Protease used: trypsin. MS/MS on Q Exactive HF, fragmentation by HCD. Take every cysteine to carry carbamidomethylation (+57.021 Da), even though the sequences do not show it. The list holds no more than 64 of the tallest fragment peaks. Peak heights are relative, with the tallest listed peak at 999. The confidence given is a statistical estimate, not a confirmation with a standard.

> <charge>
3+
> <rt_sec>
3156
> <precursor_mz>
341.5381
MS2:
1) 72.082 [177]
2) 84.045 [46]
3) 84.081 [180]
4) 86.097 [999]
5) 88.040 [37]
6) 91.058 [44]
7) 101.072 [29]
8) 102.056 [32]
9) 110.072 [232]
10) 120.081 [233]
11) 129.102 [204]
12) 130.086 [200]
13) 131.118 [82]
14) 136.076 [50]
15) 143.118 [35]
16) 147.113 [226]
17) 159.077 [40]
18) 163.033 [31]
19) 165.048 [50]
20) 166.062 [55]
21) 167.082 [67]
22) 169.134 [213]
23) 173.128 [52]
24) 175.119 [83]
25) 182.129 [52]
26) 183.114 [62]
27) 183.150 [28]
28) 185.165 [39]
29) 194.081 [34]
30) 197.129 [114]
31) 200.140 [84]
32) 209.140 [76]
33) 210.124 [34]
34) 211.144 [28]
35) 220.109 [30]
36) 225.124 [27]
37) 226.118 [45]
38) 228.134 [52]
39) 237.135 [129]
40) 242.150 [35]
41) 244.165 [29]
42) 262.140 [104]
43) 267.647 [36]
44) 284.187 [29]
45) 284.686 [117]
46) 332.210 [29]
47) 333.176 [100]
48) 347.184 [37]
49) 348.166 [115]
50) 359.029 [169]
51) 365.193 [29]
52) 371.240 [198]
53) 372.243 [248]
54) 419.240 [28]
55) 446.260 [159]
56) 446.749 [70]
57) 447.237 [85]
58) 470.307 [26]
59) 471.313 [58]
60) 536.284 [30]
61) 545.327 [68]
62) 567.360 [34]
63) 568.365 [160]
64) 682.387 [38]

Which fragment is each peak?
72.082: imm. V
84.045: imm. Q-NH3
84.081: imm. K-NH3
86.097: imm. L/I
88.040: imm. D
101.072: imm. Q
110.072: imm. H
129.102: y1-H2O
130.086: y1-NH3
147.113: y1
225.124: b2-NH3
228.134: y6^3+
242.150: b2
262.140: y2
333.176: y3
365.193: internal-QVH
446.260: y4
446.749: y8-NH3^2+
545.327: y5
682.387: y6

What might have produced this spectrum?
LQVHVLADK, 99%